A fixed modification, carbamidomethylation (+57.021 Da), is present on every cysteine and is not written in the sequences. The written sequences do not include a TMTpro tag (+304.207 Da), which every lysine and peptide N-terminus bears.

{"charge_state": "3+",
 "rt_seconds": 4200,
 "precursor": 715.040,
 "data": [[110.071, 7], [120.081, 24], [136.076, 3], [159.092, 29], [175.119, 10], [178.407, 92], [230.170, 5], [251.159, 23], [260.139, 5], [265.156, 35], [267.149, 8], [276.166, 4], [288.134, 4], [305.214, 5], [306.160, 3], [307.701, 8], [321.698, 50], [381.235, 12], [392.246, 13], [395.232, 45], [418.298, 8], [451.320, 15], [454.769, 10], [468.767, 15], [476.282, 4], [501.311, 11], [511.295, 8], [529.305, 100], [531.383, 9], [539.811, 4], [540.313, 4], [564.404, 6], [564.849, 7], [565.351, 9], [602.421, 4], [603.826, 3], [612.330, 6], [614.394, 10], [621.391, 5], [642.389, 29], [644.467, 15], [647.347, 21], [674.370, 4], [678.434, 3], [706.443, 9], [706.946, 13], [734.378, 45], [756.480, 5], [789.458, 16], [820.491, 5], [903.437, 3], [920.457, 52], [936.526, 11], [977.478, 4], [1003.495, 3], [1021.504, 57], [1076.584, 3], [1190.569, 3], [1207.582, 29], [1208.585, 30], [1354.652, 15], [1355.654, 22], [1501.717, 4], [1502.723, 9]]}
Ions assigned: [(175.119, "y1"), (276.166, "y2"), (476.282, "y4"), (647.347, "y6"), (734.378, "y7"), (920.457, "y8"), (1021.504, "y9"), (1207.582, "y10"), (1354.652, "y11"), (1501.717, "y12"), (392.246, "b1"), (529.305, "b2"), (265.156, "b2^2+"), (642.389, "b3"), (321.698, "b3^2+"), (789.458, "b4"), (395.232, "b4^2+"), (936.526, "b5"), (468.767, "b5^2+"), (612.330, "b7^2+"), (903.437, "y8-NH3"), (1003.495, "y9-H2O"), (1190.569, "y10-NH3"), (511.295, "b2-H2O"), (501.311, "a2"), (614.394, "a3"), (260.139, "internal WT-CO"), (288.134, "internal WT"), (110.071, "immonium H"), (120.081, "immonium F"), (159.092, "immonium W"), (305.214, "whole tag"), (1208.585, "y10 iso1"), (1355.654, "y11 iso1")]
Ranked matches:
* SHIFFWTWSGNSLTR (prob. 99%)
Monoisotopic mass: 2142.0971 Da | Intensity explained: 70% | Precursor neutral mass: 2142.098 Da | Order not fixed by the main ion series: G10-N11, S12-L13

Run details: Species sampled: Homo sapiens. The protease here was trypsin. Recorded with HCD fragmentation (instrument: Orbitrap Fusion Lumos).